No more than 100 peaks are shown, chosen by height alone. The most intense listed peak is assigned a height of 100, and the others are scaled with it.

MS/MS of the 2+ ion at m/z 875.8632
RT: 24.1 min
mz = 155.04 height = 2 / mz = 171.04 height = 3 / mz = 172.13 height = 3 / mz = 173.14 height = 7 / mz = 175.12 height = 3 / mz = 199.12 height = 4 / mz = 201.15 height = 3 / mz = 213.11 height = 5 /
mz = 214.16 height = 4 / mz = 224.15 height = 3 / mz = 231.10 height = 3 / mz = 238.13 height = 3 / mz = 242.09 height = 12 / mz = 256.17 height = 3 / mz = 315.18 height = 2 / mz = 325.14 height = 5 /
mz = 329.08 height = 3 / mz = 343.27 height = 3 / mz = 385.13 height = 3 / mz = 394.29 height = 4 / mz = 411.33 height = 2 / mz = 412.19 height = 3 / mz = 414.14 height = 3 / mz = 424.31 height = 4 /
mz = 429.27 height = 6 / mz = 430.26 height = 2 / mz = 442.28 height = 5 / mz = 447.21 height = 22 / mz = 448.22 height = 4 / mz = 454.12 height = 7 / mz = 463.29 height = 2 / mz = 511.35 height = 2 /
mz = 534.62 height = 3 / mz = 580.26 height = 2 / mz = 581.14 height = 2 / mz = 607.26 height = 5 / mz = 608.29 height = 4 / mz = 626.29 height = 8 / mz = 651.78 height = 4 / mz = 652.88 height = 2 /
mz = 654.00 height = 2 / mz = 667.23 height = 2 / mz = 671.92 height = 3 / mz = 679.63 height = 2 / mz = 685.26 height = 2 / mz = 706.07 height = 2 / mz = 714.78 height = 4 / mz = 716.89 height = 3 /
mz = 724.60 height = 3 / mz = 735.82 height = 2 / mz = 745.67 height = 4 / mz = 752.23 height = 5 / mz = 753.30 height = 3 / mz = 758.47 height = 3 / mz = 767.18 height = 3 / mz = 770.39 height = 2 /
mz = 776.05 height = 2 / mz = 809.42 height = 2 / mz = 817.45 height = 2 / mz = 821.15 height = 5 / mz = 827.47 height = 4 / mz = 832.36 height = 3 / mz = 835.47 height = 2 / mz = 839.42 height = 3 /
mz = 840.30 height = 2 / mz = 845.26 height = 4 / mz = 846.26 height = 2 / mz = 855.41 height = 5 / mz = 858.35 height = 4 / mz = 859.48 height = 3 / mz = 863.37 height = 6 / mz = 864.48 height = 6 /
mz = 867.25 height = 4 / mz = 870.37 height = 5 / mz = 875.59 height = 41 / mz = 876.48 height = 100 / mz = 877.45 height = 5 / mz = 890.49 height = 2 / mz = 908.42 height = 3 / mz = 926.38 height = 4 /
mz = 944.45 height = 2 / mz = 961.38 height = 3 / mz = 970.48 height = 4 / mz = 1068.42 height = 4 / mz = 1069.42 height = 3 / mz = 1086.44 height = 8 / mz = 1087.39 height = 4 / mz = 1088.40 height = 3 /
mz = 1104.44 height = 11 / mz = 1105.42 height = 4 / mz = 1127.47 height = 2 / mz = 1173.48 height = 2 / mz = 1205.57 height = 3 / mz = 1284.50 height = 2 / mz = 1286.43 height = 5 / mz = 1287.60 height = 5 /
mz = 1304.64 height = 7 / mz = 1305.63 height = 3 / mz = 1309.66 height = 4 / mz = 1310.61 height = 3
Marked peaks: a2 (173.14), b2 (201.15), a5 (414.14), b5-H2O (424.31), b5 (442.28), a6 (511.35), a7 (626.29), b10-H2O (864.48), y11 (926.38), y15 (1309.66), y15 iso1 (1310.61)
Plausible peptides:
- SLPGSPDGNGSSSCPTGSSG | 0.40

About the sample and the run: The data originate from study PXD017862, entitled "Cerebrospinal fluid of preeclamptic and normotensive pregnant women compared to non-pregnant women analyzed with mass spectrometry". Sample from Homo sapiens. Sample conditions: material: cerebrospinal fluid. The protease used was trypsin. Tandem mass spectra were obtained on Orbitrap Fusion Lumos by means of HCD fragmentation. The fragment scans are low resolution (about ±0.5 m/z).